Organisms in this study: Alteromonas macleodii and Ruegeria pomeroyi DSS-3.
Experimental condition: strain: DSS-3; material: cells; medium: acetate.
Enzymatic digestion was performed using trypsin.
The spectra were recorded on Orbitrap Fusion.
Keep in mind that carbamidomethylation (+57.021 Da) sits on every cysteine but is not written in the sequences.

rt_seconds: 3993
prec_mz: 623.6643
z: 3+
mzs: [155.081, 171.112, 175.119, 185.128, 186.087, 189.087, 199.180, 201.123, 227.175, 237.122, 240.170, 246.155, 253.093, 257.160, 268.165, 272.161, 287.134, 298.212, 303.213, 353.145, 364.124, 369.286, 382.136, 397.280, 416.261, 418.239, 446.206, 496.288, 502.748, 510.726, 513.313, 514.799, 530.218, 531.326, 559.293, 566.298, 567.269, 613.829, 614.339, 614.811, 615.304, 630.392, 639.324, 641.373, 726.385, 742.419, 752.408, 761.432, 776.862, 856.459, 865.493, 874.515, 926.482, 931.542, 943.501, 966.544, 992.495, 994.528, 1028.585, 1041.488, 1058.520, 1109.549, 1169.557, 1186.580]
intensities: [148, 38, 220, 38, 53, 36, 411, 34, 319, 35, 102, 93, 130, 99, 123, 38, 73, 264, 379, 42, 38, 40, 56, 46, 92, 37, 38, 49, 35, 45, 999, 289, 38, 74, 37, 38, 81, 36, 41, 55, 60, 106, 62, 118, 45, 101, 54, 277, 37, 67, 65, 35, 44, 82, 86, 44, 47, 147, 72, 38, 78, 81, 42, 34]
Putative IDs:
  IIAVTGQQDSNTQPGLAR (prob. 0.99)
Mods: none; Precursor mass error: -2.2 ppm; Bond coverage: 13 of 17; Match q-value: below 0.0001; From protein: Peptidase S9 prolyl oligopeptidase catalytic domain-containing protein (SPO0344a, V5UZC2); Residues whose order the peaks leave open: T5-Q7, G15-L16
Fragment assignments:
- 155.081: internal PG
- 171.112: internal AV
- 175.119: y1
- 185.128: internal IA
- 186.087: internal GQ
- 199.180: a2
- 201.123: internal VT
- 227.175: b2
- 246.155: y2
- 257.160: y5^2
- 268.165: internal PGL
- 272.161: internal AVT
- 287.134: internal TGQ
- 298.212: b3
- 369.286: a4
- 397.280: b4
- 416.261: y4
- 496.288: y5-NH3
- 513.313: y5
- 641.373: y6
- 742.419: y7
- 856.459: y8
- 943.501: y9
- 1041.488: y10-NH3
- 1058.520: y10
- 1109.549: b11-H2O
- 1169.557: y11-NH3
- 1186.580: y11
Probable second peptide in the scan: ESPGIMVIDKR [z=2] - y2 303.213, y3 418.239, y4 531.326, y5 630.392, y6 761.432, y7 874.515, y8 931.542, y9 1028.585